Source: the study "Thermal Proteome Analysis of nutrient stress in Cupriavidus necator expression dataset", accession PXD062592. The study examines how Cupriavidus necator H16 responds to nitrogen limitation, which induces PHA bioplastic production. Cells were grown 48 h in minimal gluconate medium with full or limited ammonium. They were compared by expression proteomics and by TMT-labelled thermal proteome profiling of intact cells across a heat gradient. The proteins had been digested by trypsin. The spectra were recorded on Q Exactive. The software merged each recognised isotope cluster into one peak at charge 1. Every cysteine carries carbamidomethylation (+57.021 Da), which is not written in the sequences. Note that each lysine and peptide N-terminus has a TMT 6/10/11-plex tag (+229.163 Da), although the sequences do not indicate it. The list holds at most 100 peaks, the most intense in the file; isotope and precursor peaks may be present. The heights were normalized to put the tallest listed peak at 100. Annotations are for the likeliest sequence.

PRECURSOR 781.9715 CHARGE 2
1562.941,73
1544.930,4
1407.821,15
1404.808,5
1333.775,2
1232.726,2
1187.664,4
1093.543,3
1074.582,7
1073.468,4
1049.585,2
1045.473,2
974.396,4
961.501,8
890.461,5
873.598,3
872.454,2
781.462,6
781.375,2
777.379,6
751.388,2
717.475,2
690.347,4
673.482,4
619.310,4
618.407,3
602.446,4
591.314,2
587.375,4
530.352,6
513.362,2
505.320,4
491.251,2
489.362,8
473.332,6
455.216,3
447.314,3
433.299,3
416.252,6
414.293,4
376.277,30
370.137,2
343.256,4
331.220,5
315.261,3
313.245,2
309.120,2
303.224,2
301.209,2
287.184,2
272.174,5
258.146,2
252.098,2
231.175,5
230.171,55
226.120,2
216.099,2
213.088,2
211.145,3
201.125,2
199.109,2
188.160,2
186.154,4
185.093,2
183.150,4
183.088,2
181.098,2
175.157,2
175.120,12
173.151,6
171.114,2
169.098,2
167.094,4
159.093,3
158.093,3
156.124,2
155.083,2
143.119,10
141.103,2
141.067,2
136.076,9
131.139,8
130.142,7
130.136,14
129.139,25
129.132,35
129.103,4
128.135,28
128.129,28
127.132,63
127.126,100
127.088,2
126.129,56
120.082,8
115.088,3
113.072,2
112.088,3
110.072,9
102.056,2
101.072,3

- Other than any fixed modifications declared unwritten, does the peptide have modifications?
  Negative.

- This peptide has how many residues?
  A total of 11 residues.

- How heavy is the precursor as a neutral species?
  1561.928 Da, from (m/z − 1.00728) × 2.

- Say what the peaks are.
  - 126.129: tag reporter
- 127.126: tag reporter
- 127.132: tag reporter
- 128.129: tag reporter
- 128.135: tag reporter
- 129.132: tag reporter
- 129.139: tag reporter
- 130.136: tag reporter
- 130.142: tag reporter
- 131.139: tag reporter
- 230.171: cleaved tag
- 231.175: cleaved tag 13C
- 303.224: a1
- 331.220: b1
- 376.277: y1
- 489.362: y2
- 491.251: b2
- 591.314: a4
- 602.446: y3
- 619.310: b4
- 673.482: y4
- 690.347: b5
- 777.379: b6
- 872.454: b7-H2O
- 873.598: y6
- 890.461: b7
- 961.501: b8
- 1074.582: b9
- 1187.664: b10
- 1232.726: y10
- 1562.941: precursor

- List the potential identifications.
  #1 TCGAASLALLK [high, 99%]

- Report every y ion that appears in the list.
  y1, y2, y3, y4, y6 and y10.